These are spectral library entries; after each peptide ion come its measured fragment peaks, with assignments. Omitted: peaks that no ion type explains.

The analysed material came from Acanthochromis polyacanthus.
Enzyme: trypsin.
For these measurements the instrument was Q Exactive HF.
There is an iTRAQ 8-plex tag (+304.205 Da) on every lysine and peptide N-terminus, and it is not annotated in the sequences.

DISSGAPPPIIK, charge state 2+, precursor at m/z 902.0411
-----
305.210 Th, 30 [cleaved tag]
405.248 Th, 17 [int(PPPI)]
420.237 Th, 100 [b1]
451.315 Th, 60 [y1]
505.327 Th, 8 [a2]
518.335 Th, 22 [int(PPPII)]
533.322 Th, 26 [b2]
564.400 Th, 16 [y2]
602.348 Th, 8 [b3-H2O]
620.353 Th, 16 [b3]
707.390 Th, 7 [b4]
764.409 Th, 29 [b5]
774.542 Th, 11 [y4]
835.444 Th, 96 [b6]
871.592 Th, 26 [y5]
932.499 Th, 13 [b7]
968.643 Th, 84 [y6]
-----
Match confidence: 0.99

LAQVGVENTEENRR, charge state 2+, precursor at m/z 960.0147
-----
112.087 Th, 7 [imm R-NH3]
158.093 Th, 4 [y1-NH3]
175.119 Th, 100 [y1]
305.209 Th, 17 [cleaved tag]
390.300 Th, 7 [a1]
418.294 Th, 47 [b1]
428.237 Th, 6 [y3-NH3]
445.263 Th, 9 [y3]
489.331 Th, 26 [b2]
557.282 Th, 5 [y4-NH3]
574.302 Th, 7 [y4]
617.389 Th, 31 [b3]
688.466 Th, 4 [a4]
716.458 Th, 17 [b4]
773.480 Th, 5 [b5]
872.552 Th, 6 [b6]
918.438 Th, 6 [y7]
951.005 Th, 6 [prec-H2O 2+]
951.508 Th, 22 [prec-NH3 2+]
1001.592 Th, 8 [b7]
1030.456 Th, 4 [y8-NH3]
1047.477 Th, 5 [y8]
1186.548 Th, 6 [y10-NH3]
1203.561 Th, 6 [y10]
1285.613 Th, 5 [y11-NH3]
1413.673 Th, 6 [y12-NH3]
1474.774 Th, 5 [b11]
1484.705 Th, 6 [y13-NH3]
1744.894 Th, 8 [b13]
-----
Match confidence: 0.99

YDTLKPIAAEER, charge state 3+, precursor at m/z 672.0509
-----
102.055 Th, 8 [imm E]
112.087 Th, 7 [imm R-NH3]
136.075 Th, 15 [imm Y]
175.119 Th, 79 [y1]
282.181 Th, 6 [int(PIA)]
304.162 Th, 58 [y2]
440.279 Th, 7 [a1]
468.277 Th, 28 [b1]
575.277 Th, 18 [y5]
583.300 Th, 36 [b2]
666.338 Th, 6 [b3-H2O]
684.348 Th, 6 [b3]
768.383 Th, 6 [y7-NH3]
785.415 Th, 100 [y7]
797.424 Th, 6 [b4]
-----
Match confidence: 0.99

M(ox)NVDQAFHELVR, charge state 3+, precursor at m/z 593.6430
-----
101.071 Th, 17 [imm Q]
102.056 Th, 7 [imm E]
110.072 Th, 100 [imm H]
112.087 Th, 7 [imm R-NH3]
158.093 Th, 7 [y1-NH3]
175.119 Th, 44 [y1]
305.210 Th, 33 [cleaved tag]
327.190 Th, 12 [y5 2+]
387.271 Th, 14 [y3]
452.246 Th, 18 [b1]
502.290 Th, 15 [b2-CH4SO]
516.315 Th, 24 [y4]
566.282 Th, 15 [b2]
601.358 Th, 7 [b3-CH4SO]
653.373 Th, 30 [y5]
716.384 Th, 13 [b4-CH4SO]
780.380 Th, 8 [b4]
800.438 Th, 19 [y6]
871.481 Th, 18 [y7]
999.534 Th, 8 [y8]
1114.561 Th, 11 [y9]
-----
Match confidence: 0.99

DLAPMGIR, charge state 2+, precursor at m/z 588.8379
-----
112.087 Th, 9 [imm R-NH3]
175.119 Th, 100 [y1]
305.210 Th, 30 [cleaved tag]
420.239 Th, 58 [b1]
533.316 Th, 7 [b2]
573.320 Th, 20 [y5]
604.358 Th, 22 [b3]
644.360 Th, 10 [y6]
757.444 Th, 46 [y7]
889.469 Th, 6 [b6]
-----
Match confidence: 0.98